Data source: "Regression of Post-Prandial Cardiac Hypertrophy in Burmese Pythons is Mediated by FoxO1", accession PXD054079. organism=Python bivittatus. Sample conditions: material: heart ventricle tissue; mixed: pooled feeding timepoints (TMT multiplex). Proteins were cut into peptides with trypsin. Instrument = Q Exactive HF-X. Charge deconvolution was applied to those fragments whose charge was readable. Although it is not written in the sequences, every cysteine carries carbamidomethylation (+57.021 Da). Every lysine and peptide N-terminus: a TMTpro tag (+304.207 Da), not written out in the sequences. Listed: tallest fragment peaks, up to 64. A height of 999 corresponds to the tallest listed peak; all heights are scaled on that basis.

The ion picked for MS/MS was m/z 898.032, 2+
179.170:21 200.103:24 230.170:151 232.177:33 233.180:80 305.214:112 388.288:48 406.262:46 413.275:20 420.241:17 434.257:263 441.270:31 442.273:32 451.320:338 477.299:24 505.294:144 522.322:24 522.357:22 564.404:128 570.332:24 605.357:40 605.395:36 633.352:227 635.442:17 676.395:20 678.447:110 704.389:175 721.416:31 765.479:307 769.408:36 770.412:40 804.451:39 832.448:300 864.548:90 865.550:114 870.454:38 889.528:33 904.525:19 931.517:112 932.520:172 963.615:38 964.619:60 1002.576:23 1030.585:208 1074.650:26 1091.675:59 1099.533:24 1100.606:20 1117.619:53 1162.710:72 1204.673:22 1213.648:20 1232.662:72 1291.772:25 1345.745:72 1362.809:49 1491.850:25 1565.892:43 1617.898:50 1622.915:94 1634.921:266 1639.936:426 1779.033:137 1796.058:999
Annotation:
451.320	y1 +K
564.404	y2 +L
678.447	y3 +N
765.479	y4 +S
864.548	y5 +V
963.615	y6 +V
1091.675	y7 +Q
1162.710	y8 +A
434.257	b1 +E
505.294	b2 +A
633.352	b3 +Q
704.389	b4 +A
832.448	b5 +Q
931.517	b6 +V
1030.585	b7 +V
1117.619	b8 +S
1074.650	y7-NH3
1213.648	b9-H2O
406.262	a1
477.299	a2
605.357	a3
676.395	a4
804.451	a5
200.103	internal-AQ
305.214	whole tag
Match: EAQAQVVSNLK, very high
Molecular formula: C66[13C]14H137N17[15N]4O24 | Calculated monoisotopic mass: 1794.0496 Da | Explained intensity: 46% | Cleavages seen: 10 of 10 | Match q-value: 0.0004 | Protein: Talin-1 isoform X1 (TLN1, A0A9F2WIY9) | Residues: 1312-1322 | Species: Python bivittatus | Precursor neutral mass: 1794.049 Da